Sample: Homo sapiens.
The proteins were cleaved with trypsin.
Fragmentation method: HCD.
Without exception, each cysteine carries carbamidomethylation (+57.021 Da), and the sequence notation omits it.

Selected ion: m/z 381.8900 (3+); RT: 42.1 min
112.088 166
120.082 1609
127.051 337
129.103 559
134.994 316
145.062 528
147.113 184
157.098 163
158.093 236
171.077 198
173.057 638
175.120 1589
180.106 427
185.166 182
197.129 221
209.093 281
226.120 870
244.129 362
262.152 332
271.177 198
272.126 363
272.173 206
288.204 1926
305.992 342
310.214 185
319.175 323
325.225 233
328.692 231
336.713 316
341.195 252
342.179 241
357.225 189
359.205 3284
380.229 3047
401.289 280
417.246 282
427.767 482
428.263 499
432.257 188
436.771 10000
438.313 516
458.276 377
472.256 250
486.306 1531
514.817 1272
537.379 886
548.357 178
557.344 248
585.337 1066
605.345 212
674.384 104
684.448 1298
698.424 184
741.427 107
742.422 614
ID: DGVLSRVELR (99%)
PTMs: none; Formula: C48H86N16O16; Monoisotopic mass: 1142.6408 Da; Mass error: +6.5 ppm; Intensity explained: 61%; Backbone bonds with an ion: 8 of 9; Organism: Homo sapiens
Matched peaks:
Imm-R-NH3 112.088
int(GV-CO) 129.103
a2 145.062
int(GV) 157.098
y1-NH3 158.093
b2 173.057
y1 175.120
a3 244.129
y2-NH3 271.177
b3 272.126
y2 288.204
y5²⁺ 336.713
int(LSR) 357.225
y6²⁺ 380.229
y3 417.246
y7-H2O²⁺ 427.767
y7-NH3²⁺ 428.263
y7²⁺ 436.771
int(SRVE) 472.256
y8²⁺ 486.306
y9²⁺ 514.817
y6-NH3 742.422